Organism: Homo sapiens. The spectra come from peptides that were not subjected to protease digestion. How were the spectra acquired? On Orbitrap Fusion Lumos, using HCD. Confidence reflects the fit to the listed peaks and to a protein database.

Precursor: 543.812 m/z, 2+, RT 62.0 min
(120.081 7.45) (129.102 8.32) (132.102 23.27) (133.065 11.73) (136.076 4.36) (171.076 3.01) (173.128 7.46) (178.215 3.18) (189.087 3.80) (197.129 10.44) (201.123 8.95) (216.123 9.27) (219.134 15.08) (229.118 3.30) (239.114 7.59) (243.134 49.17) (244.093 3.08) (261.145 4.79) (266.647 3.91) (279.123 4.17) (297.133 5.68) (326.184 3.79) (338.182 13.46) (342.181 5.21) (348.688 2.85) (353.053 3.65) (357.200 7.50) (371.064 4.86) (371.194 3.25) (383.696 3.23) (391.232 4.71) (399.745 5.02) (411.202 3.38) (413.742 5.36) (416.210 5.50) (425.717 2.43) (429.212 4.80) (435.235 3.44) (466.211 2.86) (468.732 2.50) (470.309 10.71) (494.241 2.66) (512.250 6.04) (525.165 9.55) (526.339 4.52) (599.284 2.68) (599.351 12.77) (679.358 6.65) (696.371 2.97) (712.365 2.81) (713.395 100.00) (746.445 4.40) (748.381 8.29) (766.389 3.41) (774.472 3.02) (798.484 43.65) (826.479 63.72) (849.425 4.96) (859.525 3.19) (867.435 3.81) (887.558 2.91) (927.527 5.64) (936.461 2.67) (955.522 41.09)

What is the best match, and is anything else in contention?
TRIVENIEL [high, 99%]

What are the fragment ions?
{"b6": 713.395, "b7": 826.479, "y2-18": 243.134, "a7": 798.484, "b8": 955.522, "y1": 132.102, "b5": 599.351, "b4": 470.309, "int(VE-28)": 201.123, "b6^2+": 357.200, "a8": 927.527, "b7^2+": 413.742, "y2": 261.145, "int(VE)": 229.118, "int(EN)": 244.093, "b6-17": 696.371, "b6-17^2+": 348.688}

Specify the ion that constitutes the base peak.
What appears at m/z 713.395 is b6, namely the first 6 residues (TRIVEN), charge 1+.